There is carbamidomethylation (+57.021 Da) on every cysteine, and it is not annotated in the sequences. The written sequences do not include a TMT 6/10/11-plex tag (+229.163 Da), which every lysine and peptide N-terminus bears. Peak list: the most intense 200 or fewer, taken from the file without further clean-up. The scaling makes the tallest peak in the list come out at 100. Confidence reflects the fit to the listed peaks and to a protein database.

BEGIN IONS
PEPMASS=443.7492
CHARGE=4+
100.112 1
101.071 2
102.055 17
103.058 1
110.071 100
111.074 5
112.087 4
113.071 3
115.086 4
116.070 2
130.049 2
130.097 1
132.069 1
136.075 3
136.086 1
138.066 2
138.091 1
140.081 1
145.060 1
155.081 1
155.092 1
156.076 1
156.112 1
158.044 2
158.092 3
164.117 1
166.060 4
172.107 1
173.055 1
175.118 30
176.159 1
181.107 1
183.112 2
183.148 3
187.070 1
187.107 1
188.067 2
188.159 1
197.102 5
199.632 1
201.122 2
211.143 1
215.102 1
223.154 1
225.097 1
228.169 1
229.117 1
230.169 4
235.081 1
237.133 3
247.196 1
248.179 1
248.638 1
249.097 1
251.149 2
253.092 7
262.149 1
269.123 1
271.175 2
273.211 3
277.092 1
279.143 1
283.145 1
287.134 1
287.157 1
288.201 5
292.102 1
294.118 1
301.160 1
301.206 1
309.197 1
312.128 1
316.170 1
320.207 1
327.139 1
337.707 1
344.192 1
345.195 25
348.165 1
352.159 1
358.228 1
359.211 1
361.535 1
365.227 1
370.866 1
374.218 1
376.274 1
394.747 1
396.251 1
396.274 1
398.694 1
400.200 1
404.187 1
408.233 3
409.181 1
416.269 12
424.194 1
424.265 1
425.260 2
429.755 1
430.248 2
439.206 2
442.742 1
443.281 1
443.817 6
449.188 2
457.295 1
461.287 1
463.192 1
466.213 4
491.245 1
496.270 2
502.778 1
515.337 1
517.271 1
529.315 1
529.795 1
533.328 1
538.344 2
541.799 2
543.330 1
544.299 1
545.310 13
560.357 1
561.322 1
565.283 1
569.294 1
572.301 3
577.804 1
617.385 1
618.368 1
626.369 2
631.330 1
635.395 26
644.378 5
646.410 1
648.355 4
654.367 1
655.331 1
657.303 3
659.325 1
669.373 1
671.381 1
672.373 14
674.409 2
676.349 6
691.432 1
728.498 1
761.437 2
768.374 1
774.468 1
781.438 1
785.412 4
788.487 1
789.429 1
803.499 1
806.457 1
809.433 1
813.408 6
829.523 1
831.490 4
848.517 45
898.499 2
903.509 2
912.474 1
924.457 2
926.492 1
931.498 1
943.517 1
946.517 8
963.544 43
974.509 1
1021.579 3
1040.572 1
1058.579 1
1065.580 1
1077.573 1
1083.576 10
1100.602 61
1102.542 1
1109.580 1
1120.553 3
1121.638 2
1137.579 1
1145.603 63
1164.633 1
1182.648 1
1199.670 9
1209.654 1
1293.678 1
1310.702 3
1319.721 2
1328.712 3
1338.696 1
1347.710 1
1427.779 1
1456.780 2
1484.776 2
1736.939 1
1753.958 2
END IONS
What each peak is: 102.055 immonium E; 103.058 immonium E isotope; 110.071 immonium H; 111.074 immonium H isotope; 112.087 immonium R-NH3; 145.060 int. DG-CO; 158.092 y1-NH3+; 173.055 int. DG; 175.118 y1+; 183.148 int. PI-CO; 201.122 int. VE-CO; 211.143 int. PI; 223.154 int. IH-CO; 225.097 int. HD-CO; 229.117 int. VE; 230.169 tag ion; 237.133 int. VH; 251.149 int. IH; 253.092 int. HD; 271.175 y2-NH3+; 288.201 y2+; 345.195 b1+; 352.159 int. VHD; 396.251 y6++; 408.233 y3-NH3+; 409.181 int. VHDG; 416.269 a2+; 424.265 int. GRPI; 425.260 y3+; 461.287 int. PIHI; 466.213 int. HDGR; 491.245 b7++; 538.344 y4+; 541.799 y9-H2O++; 545.310 a3+; 569.294 b8++; 618.368 y5-NH3+; 635.395 y5+; 644.378 a4+; 654.367 b4-H2O+; 672.373 b4+; 774.468 y6-NH3+; 781.438 a5+; 809.433 b5+; 831.490 y7-NH3+; 848.517 y7+; 924.457 b6+; 946.517 y8-NH3+; 963.544 y8+; 1083.576 y9-NH3+; 1100.602 y9+; 1109.580 a8+; 1120.553 b8-NH3+; 1137.579 b8+; 1182.648 y10-NH3+; 1199.670 y10+; 1310.702 y11-H2O+; 1319.721 a10+; 1328.712 y11+; 1347.710 b10+; 1427.779 y12+; 1456.780 a11+; 1484.776 b11+
Plausible peptides: {"DVEVHDGRPIHIR": 0.99}
Precursor mass error: -0.9 ppm
Intensity explained: 70%
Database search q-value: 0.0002
Precursor neutral mass: 1770.968 Da
Order not shown by the fragments: none

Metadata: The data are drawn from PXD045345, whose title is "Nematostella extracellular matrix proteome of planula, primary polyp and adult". Sample species: Nematostella vectensis. The proteins were cleaved with trypsin. MS used: Q Exactive.